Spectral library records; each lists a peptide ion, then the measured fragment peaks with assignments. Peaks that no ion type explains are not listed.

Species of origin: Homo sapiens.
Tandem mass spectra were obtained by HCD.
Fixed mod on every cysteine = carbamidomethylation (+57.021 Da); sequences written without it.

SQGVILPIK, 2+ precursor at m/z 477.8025
129.102 -> 119 [y1-H2O], 130.086 -> 98 [y1-NH3], 147.113 -> 217 [y1], 183.149 -> 179 [LP-CO internal], 198.087 -> 55 [b2-H2O], 199.071 -> 95 [b2-NH3],
211.144 -> 141 [LP internal], 216.098 -> 435 [b2], 256.092 -> 62 [b3-NH3], 260.197 -> 67 [y2], 270.181 -> 218 [GVI internal], 273.119 -> 161 [b3],
324.228 -> 43 [ILP internal], 339.239 -> 73 [y3-H2O], 357.249 -> 999 [y3], 383.267 -> 31 [GVIL internal], 452.326 -> 33 [y4-H2O], 470.334 -> 220 [y4],
583.417 -> 200 [y5], 682.487 -> 57 [y6], 739.507 -> 576 [y7], 850.538 -> 83 [y8-NH3]
Posterior probability: 0.99

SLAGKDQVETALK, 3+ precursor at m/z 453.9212
129.102 -> 255 [y1-H2O], 130.086 -> 64 [y1-NH3], 147.112 -> 99 [y1], 173.128 -> 999 [a2], 186.123 -> 73 [GK internal], 201.123 -> 309 [b2],
260.196 -> 40 [y2], 372.186 -> 31 [KDQ internal], 432.280 -> 35 [y4], 516.286 -> 47 [y9++], 544.797 -> 53 [y10++], 561.321 -> 44 [y5],
580.320 -> 114 [y11++], 660.392 -> 28 [y6], 903.473 -> 83 [y8]
Posterior probability: 0.99

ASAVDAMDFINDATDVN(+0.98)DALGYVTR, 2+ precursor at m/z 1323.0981
212.103 -> 175 [b3-H2O], 230.114 -> 115 [b3], 276.167 -> 140 [y2], 301.187 -> 87 [a4], 329.182 -> 87 [b4], 375.235 -> 166 [y3],
426.197 -> 148 [b5-H2O], 444.211 -> 140 [b5], 515.249 -> 149 [b6], 595.321 -> 404 [y5], 708.404 -> 129 [y6], 743.305 -> 83 [b8-H2O],
761.315 -> 136 [b8], 779.442 -> 479 [y7], 890.382 -> 114 [b9-H2O], 894.469 -> 443 [y8], 908.373 -> 176 [b9], 1009.495 -> 874 [y9],
1021.468 -> 97 [b10], 1108.562 -> 523 [y10], 1223.591 -> 389 [y11], 1395.682 -> 411 [y13], 1510.706 -> 313 [y14], 1607.733 -> 105 [y15-NH3],
1624.750 -> 999 [y15], 1737.833 -> 440 [y16], 1884.907 -> 332 [y17], 1999.935 -> 401 [y18], 2130.989 -> 200 [y19], 2317.041 -> 117 [y21]
Posterior probability: 0.90

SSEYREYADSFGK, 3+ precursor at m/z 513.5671
102.056 -> 798 [imm. E], 120.082 -> 704 [imm. F], 129.103 -> 907 [y1-H2O], 130.087 -> 525 [y1-NH3], 136.076 -> 699 [imm. Y], 147.077 -> 753 [a2],
147.114 -> 620 [y1], 175.072 -> 408 [b2], 186.125 -> 196 [y2-H2O], 187.109 -> 999 [y2-NH3], 204.135 -> 824 [y2], 351.205 -> 242 [y3],
438.237 -> 459 [y4], 553.263 -> 236 [y5], 618.291 -> 721 [y10++], 624.303 -> 222 [y6], 673.804 -> 204 [y11-H2O++], 682.813 -> 779 [y11++],
726.329 -> 629 [y12++]
Posterior probability: 0.99